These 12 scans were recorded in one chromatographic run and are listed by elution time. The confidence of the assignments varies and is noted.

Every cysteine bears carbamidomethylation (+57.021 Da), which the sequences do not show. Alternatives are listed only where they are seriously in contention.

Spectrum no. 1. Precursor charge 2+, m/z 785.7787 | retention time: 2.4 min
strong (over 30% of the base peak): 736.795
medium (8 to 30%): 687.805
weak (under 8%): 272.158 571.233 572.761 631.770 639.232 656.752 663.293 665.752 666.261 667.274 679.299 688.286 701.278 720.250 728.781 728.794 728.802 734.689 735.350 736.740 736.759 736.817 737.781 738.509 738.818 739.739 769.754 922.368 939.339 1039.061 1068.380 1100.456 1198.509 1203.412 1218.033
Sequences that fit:
  S[Phospho]SLS[Phospho]NNECGSLDK - very weak, 15%
  SS[Phospho]LS[Phospho]NNECGSLDK - very weak, 15%
  SS[Phospho]LSNNECGS[Phospho]LDK - very weak, 10%
  S[Phospho]SLSNNECGS[Phospho]LDK - very weak, 10%
Same sequence; the site is what is uncertain.
Fragment ions (top candidate): 679.299 = y6, 1203.412 = y10, 736.795 = precursor-H3PO4(2+)

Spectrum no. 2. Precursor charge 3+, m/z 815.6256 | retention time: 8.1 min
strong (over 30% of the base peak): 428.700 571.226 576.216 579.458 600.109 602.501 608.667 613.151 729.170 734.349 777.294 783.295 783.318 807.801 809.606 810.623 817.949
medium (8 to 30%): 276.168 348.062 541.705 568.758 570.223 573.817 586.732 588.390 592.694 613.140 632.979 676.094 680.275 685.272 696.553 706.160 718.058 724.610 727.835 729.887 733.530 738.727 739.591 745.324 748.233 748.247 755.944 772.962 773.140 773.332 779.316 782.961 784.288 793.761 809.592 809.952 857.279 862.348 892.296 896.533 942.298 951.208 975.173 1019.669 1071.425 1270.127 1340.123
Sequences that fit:
  DCKEEENKS[Phospho]SS[Phospho]EGGDAGNDTR - very weak, 20%
  DCKEEENKSS[Phospho]S[Phospho]EGGDAGNDTR - very weak, 20%
  DCKEEENKS[Phospho]S[Phospho]SEGGDAGNDTR - very weak, 15%
Same sequence; the site is what is uncertain.
Fragment ions (top candidate): 276.168 = y2, 862.348 = y9, 892.296 = y16(2+), 942.298 = b16(2+), 782.961 = precursor-H3PO4(3+), 809.606 = precursor-H2O(3+), 809.952 = precursor-NH3(3+)

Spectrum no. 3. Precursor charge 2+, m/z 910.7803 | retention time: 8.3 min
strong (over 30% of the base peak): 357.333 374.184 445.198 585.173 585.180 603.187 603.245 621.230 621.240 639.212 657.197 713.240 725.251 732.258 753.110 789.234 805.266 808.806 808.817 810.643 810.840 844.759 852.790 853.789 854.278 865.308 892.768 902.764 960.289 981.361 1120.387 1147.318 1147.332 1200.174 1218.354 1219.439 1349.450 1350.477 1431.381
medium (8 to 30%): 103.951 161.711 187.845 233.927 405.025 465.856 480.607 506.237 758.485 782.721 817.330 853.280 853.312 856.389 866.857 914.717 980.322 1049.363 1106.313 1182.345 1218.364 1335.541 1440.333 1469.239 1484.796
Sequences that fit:
  EDENDAS[Phospho]DDEDDDEK - strong, 90%
Fragment ions: 621.240 = y5, 865.308 = y7, 980.322 = y8, 1147.332 = y9, 1218.364 = y10, 603.187 = b5, 732.258 = y6-H2O, 1049.363 = y9-H3PO4, 1120.387 = y10-H3PO4, 1349.450 = y12-H3PO4, 585.180 = b5-H2O, 657.197 = b6-NH3

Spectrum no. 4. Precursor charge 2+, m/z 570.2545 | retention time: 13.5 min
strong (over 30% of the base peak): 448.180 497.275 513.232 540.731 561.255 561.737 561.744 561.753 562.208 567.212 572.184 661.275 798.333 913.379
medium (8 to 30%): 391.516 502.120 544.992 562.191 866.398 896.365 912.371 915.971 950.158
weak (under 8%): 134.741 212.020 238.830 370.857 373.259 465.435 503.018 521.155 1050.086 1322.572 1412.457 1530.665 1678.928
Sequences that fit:
  NLNHVSY[Phospho]GR - very strong, 99%
Fragment ions: 562.208 = y4, 661.275 = y5, 798.333 = y6, 912.371 = y7, 513.232 = y8(2+), 448.180 = y7-NH3(2+), 561.255 = precursor-H2O(2+), 561.737 = precursor-NH3(2+), 561.753 = precursor-H2O(2+)+i

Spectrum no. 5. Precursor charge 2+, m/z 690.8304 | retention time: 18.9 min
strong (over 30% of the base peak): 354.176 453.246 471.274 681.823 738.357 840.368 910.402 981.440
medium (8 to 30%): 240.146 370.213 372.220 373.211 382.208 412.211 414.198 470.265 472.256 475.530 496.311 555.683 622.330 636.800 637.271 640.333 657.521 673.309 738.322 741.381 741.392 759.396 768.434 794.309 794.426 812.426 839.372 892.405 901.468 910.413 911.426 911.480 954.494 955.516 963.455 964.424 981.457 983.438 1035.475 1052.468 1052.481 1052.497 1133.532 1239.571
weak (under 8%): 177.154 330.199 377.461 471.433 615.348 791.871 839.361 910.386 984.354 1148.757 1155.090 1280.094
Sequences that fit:
  AASVAAATTS[Phospho]PTPR - strong, 85%
  AASVAAATTSPT[Phospho]PR - very weak, 10%
Same sequence; the site is what is uncertain.
Fragment ions (top candidate): 470.265 = y4, 637.271 = y5, 738.322 = y6, 839.361 = y7, 910.402 = y8, 981.440 = y9, 1052.481 = y10, 640.333 = y6-H3PO4, 741.392 = y7-H3PO4, 812.426 = y8-H3PO4, 892.405 = y8-H2O, 964.424 = y9-NH3, 954.494 = y10-H3PO4, 1133.532 = y11-H2O, 382.208 = b5-H2O, 453.246 = b6-H2O, 681.823 = precursor-H2O(2+)

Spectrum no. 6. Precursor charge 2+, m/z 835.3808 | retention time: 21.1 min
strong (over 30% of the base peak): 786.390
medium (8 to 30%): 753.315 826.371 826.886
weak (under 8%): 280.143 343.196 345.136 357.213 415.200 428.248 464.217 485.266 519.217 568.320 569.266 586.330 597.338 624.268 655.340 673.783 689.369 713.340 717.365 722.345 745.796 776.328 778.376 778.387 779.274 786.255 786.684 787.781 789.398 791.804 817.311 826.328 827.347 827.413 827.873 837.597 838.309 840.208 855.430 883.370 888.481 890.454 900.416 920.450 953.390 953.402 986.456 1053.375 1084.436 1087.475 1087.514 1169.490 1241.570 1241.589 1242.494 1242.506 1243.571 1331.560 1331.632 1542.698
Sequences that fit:
  KIDAGTMAEPSAS[Phospho]PSK - moderate, 70%
  KIDAGTMAEPS[Phospho]ASPSK - very weak, 15%
  KIDAGTMAEPSASPS[Phospho]K - very weak, 10%
Same sequence; the site is what is uncertain.
Fragment ions (top candidate): 753.315 = y7, 953.402 = y9, 1084.436 = y10, 1242.506 = y12, 357.213 = b3, 428.248 = b4, 485.266 = b5, 586.330 = b6, 717.365 = b7, 655.340 = y7-H3PO4, 855.430 = y9-H3PO4, 986.456 = y10-H3PO4, 1087.514 = y11-H3PO4, 722.345 = y15-H3PO4(2+), 568.320 = b6-H2O, 900.416 = b9-NH3, 1241.589 = b13-H3PO4, 713.340 = b15-H3PO4(2+), 689.369 = a7, 786.390 = precursor-H3PO4(2+), 826.371 = precursor-H2O(2+)

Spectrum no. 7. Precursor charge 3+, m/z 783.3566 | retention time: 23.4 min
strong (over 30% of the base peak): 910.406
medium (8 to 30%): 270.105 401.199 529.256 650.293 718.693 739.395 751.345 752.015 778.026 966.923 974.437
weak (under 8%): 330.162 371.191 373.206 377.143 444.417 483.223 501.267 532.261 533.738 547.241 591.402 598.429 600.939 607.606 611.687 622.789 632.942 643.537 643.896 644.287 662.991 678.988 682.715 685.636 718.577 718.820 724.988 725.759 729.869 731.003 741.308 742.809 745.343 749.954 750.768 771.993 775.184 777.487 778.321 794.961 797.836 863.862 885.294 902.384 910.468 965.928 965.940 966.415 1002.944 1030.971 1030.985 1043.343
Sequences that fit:
  ASEIQPLQGTNENRENS[Phospho]PAGR - strong, 85%
Fragment ions: 966.415 = y8, 741.308 = y13(2+), 910.406 = y16(2+), 974.437 = y17(2+), 1030.985 = y18(2+), 401.199 = b4, 529.256 = b5, 739.395 = b7, 270.105 = b3-H2O, 965.928 = b17-H2O(2+), 373.206 = a4, 501.267 = a5, 371.191 = int(EIQ)

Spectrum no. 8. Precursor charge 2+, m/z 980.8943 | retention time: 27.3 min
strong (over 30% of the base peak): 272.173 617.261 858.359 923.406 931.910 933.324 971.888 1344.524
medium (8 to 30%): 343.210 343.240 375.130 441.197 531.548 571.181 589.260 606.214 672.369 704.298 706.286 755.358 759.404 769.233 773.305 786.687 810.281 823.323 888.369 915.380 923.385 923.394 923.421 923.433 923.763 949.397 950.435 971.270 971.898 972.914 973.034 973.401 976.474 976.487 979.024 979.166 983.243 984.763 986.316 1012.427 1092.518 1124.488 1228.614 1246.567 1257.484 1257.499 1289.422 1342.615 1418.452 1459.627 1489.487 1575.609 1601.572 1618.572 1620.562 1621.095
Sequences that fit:
  MNEEISSDS[Phospho]ESESLAPR - weak, 50%
  MNEEISS[Phospho]DSESESLAPR - weak, 45%
Same sequence; the site is what is uncertain.
Fragment ions (top candidate): 272.173 = y2, 343.210 = y3, 672.369 = y6, 759.404 = y7, 1257.499 = y11, 1344.524 = y12, 858.359 = y15(2+), 915.380 = y16(2+), 375.130 = b3, 617.261 = b5, 704.298 = b6, 1289.422 = b11, 1418.452 = b12, 1618.572 = b14, 1246.567 = y12-H3PO4, 773.305 = b7-H2O, 1601.572 = b14-NH3, 931.910 = precursor-H3PO4(2+), 971.888 = precursor-H2O(2+)

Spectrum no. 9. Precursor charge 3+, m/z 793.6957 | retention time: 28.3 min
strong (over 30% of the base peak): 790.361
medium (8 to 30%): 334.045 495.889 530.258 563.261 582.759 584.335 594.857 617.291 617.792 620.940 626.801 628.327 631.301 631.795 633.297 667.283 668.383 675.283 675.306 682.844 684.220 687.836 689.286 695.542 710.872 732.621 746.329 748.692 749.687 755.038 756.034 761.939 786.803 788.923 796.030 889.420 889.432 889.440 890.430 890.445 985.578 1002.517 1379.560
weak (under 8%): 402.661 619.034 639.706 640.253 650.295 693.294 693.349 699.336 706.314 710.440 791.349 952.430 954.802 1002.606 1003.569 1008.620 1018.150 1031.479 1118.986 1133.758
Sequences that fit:
  NDHLTSTTSS[Phospho]PGVIVPESSENK - very weak, 30%
  NDHLTSTTS[Phospho]SPGVIVPESSENK - very weak, 10%
  NDHLT[Phospho]STTSSPGVIVPESSENK - very weak, 5%
  NDHLTS[Phospho]TTSSPGVIVPESSENK - very weak, 5%
Same sequence; the site is what is uncertain.
Fragment ions (top candidate): 693.294 = y6, 790.361 = y7, 889.432 = y8, 1002.517 = y9, 628.327 = y12(2+), 689.286 = b13(2+), 675.306 = y6-H2O, 746.329 = y14-H2O(2+), 563.261 = b5-H2O, 650.295 = b6-H2O

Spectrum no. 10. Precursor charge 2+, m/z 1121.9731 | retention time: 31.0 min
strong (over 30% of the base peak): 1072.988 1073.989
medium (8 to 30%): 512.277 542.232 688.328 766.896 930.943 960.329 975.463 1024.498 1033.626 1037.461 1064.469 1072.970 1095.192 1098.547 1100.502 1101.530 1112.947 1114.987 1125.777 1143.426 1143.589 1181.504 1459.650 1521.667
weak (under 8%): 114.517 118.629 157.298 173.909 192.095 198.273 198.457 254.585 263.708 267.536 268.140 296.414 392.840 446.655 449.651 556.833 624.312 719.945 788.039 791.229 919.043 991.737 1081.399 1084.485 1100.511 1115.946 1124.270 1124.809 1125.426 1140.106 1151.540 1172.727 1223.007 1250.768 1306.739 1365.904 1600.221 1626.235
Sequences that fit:
  S[Phospho]ESPFRETEPLVS[Phospho]PHQDK - weak, 50%
  SES[Phospho]PFRETEPLVS[Phospho]PHQDK - very weak, 5%
Same sequence; the site is what is uncertain.
Fragment ions (top candidate): 624.312 = y5, 1100.511 = y9, 1459.650 = y12, 1143.426 = b9, 1125.426 = b9-H2O, 1521.667 = b13-H3PO4, 1072.988 = precursor-H3PO4(2+)

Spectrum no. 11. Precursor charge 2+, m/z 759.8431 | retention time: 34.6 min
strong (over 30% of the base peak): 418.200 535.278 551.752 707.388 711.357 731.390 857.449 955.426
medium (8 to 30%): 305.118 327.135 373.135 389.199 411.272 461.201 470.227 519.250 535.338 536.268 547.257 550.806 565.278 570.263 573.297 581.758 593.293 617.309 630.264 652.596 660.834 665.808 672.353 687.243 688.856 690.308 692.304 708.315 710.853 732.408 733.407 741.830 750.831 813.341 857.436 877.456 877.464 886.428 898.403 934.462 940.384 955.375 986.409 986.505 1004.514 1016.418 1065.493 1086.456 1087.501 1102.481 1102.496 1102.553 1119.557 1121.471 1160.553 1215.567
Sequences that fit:
  TSDIFGS[Phospho]PVTATSR - weak, 40%
  TSDIFGSPVTATS[Phospho]R - very weak, 30%
  TSDIFGSPVTAT[Phospho]SR - very weak, 15%
  TSDIFGSPVT[Phospho]ATSR - very weak, 15%
Same sequence; the site is what is uncertain.
Fragment ions (top candidate): 535.278 = y5, 898.403 = y8, 955.426 = y9, 1102.496 = y10, 551.752 = y10(2+), 1215.567 = y11, 665.808 = y12(2+), 857.449 = y9-H3PO4, 1004.514 = y10-H3PO4, 690.308 = b7-H3PO4, 886.428 = b9-H3PO4, 710.853 = precursor-H3PO4(2+), 750.831 = precursor-H2O(2+)

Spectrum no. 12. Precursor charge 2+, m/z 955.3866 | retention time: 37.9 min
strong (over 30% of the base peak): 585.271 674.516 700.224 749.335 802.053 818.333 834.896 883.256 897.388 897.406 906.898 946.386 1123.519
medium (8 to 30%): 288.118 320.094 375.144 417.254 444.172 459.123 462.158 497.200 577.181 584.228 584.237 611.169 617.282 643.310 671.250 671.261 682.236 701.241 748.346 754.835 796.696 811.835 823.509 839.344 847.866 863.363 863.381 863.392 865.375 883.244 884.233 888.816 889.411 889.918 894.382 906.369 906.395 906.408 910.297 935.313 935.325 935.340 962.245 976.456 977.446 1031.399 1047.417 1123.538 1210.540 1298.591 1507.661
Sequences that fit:
  TDASS[Phospho]ASSFLDSDELER - weak, 45%
  TDASSAS[Phospho]SFLDSDELER - weak, 40%
  TDAS[Phospho]SASSFLDSDELER - very weak, 10%
  TDASSASS[Phospho]FLDSDELER - very weak, 5%
Same sequence; the site is what is uncertain.
Fragment ions (top candidate): 748.346 = y6, 863.381 = y7, 976.456 = y8, 1123.519 = y9, 1210.540 = y10, 811.835 = y14(2+), 288.118 = b3, 375.144 = b4, 700.224 = b7, 1047.417 = b10, 643.310 = y5-H2O, 444.172 = b5-H3PO4, 906.395 = precursor-H3PO4(2+), 946.386 = precursor-H2O(2+), 906.898 = precursor-H3PO4(2+)+i

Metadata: The origin of the sample is Homo sapiens. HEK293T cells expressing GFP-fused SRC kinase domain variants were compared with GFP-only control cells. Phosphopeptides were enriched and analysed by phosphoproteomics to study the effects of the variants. Sample conditions: strain: HEK293T; material: cell lysate; extract: TiO2 phosphopeptide enrichment. Cleavage enzyme: trypsin.